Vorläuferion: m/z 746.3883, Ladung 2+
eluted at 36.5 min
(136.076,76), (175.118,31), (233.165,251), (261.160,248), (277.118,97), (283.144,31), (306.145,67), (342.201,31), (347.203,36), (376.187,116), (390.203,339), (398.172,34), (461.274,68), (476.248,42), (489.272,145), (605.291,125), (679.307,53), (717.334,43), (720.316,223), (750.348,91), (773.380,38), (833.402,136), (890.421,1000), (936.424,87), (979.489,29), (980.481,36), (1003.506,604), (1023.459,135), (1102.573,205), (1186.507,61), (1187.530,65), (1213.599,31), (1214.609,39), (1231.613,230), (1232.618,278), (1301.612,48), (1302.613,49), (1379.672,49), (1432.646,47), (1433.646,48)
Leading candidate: IFEVLGIDEETAR (99%)
Modified residues: none | Molecular formula: C66H106N16O23 | Error: +0.3 ppm | Matched intensity: 80% | Bonds covered: 10 of 12 | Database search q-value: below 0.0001 | Protein match: Aspartate--tRNA(Asp/Asn) ligase (aspS, A0A0D8FR63) | Location: 499-511 | Taxon: Ferrimicrobium acidiphilum
Fragment ions: y8 = 890.421; y9 = 1003.506; b3 = 390.203; y11 isotope = 1232.618; a2 = 233.165; b2 = 261.160; y11 = 1231.613; y6 = 720.316; y10 = 1102.573; b4 = 489.272; y7 = 833.402; y5 = 605.291; int. FEV = 376.187; int. FE = 277.118; a4 = 461.274; y4 = 476.248; y11-18 isotope = 1214.609; y3 = 347.203; int. EVL = 342.201; y1 = 175.118; y11-18 = 1213.599
Further peaks fit a co-eluting peptide: SAFYSWASNMEAK (2+), giving b3 = 306.145; y6 = 679.307; y7 = 750.348; y8 = 936.424; y9 = 1023.459

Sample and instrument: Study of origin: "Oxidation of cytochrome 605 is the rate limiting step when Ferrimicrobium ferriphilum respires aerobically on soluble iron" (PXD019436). Taxonomy: Ferrimicrobium acidiphilum DSM 19497. Digestion enzyme: trypsin. The instrument was Orbitrap Fusion, and the fragmentation method was HCD.